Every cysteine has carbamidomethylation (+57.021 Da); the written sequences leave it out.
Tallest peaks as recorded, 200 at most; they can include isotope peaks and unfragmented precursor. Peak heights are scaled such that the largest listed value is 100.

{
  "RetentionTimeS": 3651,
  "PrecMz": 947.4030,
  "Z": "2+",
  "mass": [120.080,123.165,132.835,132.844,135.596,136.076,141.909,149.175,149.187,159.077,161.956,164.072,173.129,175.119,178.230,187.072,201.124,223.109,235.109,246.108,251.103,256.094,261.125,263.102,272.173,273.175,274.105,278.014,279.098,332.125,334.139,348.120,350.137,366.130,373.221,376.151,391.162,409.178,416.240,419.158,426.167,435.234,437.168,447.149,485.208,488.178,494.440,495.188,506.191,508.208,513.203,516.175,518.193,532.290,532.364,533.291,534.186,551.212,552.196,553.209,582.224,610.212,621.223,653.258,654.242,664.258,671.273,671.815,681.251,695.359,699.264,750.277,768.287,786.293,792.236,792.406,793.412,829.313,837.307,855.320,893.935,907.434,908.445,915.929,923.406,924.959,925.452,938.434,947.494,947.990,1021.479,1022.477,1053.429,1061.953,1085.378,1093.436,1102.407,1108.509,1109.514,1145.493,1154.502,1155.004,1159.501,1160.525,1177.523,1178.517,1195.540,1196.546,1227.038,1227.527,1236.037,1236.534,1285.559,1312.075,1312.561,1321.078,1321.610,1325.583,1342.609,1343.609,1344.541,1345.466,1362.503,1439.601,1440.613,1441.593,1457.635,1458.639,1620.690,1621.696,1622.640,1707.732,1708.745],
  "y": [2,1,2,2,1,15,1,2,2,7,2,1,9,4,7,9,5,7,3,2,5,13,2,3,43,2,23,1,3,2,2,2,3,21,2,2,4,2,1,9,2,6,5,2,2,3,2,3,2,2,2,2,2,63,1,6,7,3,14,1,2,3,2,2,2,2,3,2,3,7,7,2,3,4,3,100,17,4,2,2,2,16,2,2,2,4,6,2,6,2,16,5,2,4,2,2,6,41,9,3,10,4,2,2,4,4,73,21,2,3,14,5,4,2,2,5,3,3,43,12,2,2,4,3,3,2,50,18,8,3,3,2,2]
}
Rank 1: DASYDFSSNDPYPYPR (confidence 99%)
Chemical formula: C85H112N20O30
Monoisotopic mass: 1892.7853 Da
Bond coverage: 14 of 15
Organism: Mus musculus
Residues whose order the peaks leave open: D1-A2
Fragment assignments: y1 at 175.119 | y2 at 272.173 | y3 at 435.234 | y4 at 532.290 | y5 at 695.359 | y6 at 792.406 | y7 at 907.434 | y8 at 1021.479 | y9 at 1108.509 | y10 at 1195.540 | y11 at 1342.609 | y11 2+ at 671.815 | y12 at 1457.635 | y13 at 1620.690 | y14 at 1707.732 | b2 at 187.072 | b3 at 274.105 | b4 at 437.168 | b5 at 552.196 | b6 at 699.264 | b7 at 786.293 | b10 at 1102.407 | b12 at 1362.503 | b14 at 1622.640 | y10-H2O at 1177.523 | y11-NH3 at 1325.583 | y12-NH3 at 1440.613 | b3-H2O at 256.094 | b4-H2O at 419.158 | b5-H2O at 534.186 | b6-H2O at 681.251 | b7-H2O at 768.287 | b8-H2O at 855.320 | b10-NH3 at 1085.378 | a2 at 159.077 | a3 at 246.108 | a6 at 671.273 | SY-CO internal at 223.109 | FS internal at 235.109 | SY internal at 251.103 | PY internal at 261.125 | DF internal at 263.102 | YD internal at 279.098 | DFS-H2O internal at 332.125 | SYD-H2O internal at 348.120 | DFS internal at 350.137 | SYD internal at 366.130 | DPY internal at 376.151 | YDF internal at 426.167 | SYDF internal at 513.203 | imm(F) at 120.080 | imm(Y) at 136.076 | y2 isotope at 273.175 | y4 isotope at 533.291 | y6 isotope at 793.412 | y7 isotope at 908.445 | y8 isotope at 1022.477 | y9 isotope at 1109.514 | y10-H2O isotope at 1178.517 | y10 isotope at 1196.546 | y11 isotope at 1343.609 | y12 isotope at 1458.639 | y13 isotope at 1621.696 | y14 isotope at 1708.745

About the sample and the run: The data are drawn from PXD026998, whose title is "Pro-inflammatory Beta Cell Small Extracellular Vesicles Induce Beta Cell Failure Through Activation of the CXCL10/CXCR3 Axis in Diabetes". The sample analysed here came from Mus musculus. Experimental condition: strain: MIN6; material: small extracellular vesicles from beta cells. The protease here was trypsin. These are HCD spectra acquired on Orbitrap Fusion Lumos.